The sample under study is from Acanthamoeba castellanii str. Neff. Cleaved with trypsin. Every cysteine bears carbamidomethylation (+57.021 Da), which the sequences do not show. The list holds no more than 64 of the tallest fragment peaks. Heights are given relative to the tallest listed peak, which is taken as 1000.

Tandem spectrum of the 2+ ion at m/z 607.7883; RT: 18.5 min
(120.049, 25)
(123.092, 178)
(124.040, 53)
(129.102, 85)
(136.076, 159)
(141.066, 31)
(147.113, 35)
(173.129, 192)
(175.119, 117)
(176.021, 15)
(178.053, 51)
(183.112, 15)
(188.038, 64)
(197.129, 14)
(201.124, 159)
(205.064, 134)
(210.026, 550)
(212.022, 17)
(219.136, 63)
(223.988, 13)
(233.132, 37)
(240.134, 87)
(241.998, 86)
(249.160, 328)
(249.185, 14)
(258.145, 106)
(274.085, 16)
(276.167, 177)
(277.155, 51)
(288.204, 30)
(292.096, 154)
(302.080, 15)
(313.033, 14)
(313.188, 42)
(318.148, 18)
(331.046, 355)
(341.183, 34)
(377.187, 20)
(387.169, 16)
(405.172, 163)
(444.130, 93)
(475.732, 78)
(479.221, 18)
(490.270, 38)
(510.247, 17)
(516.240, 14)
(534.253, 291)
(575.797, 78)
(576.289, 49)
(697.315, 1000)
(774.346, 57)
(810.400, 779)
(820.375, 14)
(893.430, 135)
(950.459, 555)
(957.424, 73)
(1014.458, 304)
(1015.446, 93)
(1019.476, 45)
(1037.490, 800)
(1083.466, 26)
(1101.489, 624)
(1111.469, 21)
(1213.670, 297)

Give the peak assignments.
175.12 is y1 +R | 276.17 is y2 +T | 534.25 is y4 +EE | 697.32 is y5 +Y | 810.40 is y6 +I | 479.22 is y7^2 +M(ox) | 1014.46 is y8 +G | 1101.49 is y9 +S | 201.12 is b2 +IS | 258.15 is b3 +G | 516.24 is y4-18 | 950.46 is y8-64 | 1037.49 is y9-64 | 183.11 is b2-18 | 240.13 is b3-18 | 341.18 is b4-64 | 387.17 is b4-18 | 173.13 is a2 | 205.06 is internal GM(ox) | 249.16 is internal IY-28 | 274.09 is internal SGM(ox)-18 | 277.16 is internal IY | 292.10 is internal SGM(ox) | 318.15 is internal GM(ox)I | 136.08 is imm. Y

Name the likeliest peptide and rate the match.
#1 ISGM(ox)IYEETR, 0.99

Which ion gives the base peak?
The peak at m/z 697.315 comes from y5, that is, the last 5 residues (YEETR), charge 1+.

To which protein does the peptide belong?
Histone H4 (ACA1_265870, L8HII7), residues 54 to 63.